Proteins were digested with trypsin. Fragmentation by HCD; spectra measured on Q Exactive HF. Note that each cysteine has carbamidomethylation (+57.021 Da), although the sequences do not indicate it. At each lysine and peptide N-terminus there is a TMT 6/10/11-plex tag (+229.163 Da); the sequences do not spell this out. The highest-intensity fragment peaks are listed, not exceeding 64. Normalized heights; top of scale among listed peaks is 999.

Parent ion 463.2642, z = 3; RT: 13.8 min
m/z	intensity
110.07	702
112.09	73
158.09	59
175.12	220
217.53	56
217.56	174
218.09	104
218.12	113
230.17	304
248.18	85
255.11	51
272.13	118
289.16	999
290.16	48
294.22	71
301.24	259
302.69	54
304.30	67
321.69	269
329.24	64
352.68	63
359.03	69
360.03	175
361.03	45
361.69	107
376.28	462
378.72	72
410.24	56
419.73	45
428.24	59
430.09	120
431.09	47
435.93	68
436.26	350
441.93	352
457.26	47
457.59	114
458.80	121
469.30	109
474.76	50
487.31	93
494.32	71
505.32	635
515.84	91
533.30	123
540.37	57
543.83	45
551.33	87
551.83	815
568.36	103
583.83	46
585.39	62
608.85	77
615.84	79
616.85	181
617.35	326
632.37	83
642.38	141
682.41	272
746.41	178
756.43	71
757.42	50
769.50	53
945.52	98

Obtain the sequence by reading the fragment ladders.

The precursor is at m/z 463.2642, its charge is 3+, and its neutral mass is 1386.771 Da.

y series | from C-terminus | start H2O + H+ (19.018):
y1 376.28: +357.26 = K(+229.16)
y2 505.32: +129.04 = E
y3 642.38: +137.06 = H
y4 756.43: +114.05 = N
What remains between the final y ion and the whole peptide (MH+)? 631.35 = residues left unassigned

Here is the b series, read from the N-terminus and starting from a proton (1.007):
b1 329.24: +328.23 = V with the terminal +229.16
b3 533.30: +204.06 = a gap that fits G + M(+15.99) (order open)
b4 632.37: +99.07 = V
b5 746.41: +114.04 = N
What is left from the last b ion to MH+ less water: 623.36 = residues left unassigned

From these steps alone: V{204.06}VNHEK.

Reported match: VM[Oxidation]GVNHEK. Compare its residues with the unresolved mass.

M[Oxidation]G weighs 204.057, for the gap of 204.06.
The peptide's calculated mass is 1386.770 Da.

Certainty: 0.99
Peaks accounted for: 376.28 (y1), 505.32 (y2), 642.38 (y3), 321.69 (y3^2), 756.43 (y4), 378.72 (y4^2), 428.24 (y5^2), 329.24 (b1), 533.30 (b3), 632.37 (b4), 746.41 (b5), 487.31 (y2-H2O), 469.30 (b3-CH4SO), 682.41 (b5-CH4SO), 301.24 (a1), 441.93 (precursor-CH4SO^3), 457.26 (precursor-H2O^3), 457.59 (precursor-NH3^3), 110.07 (immonium H), 230.17 (cleaved tag)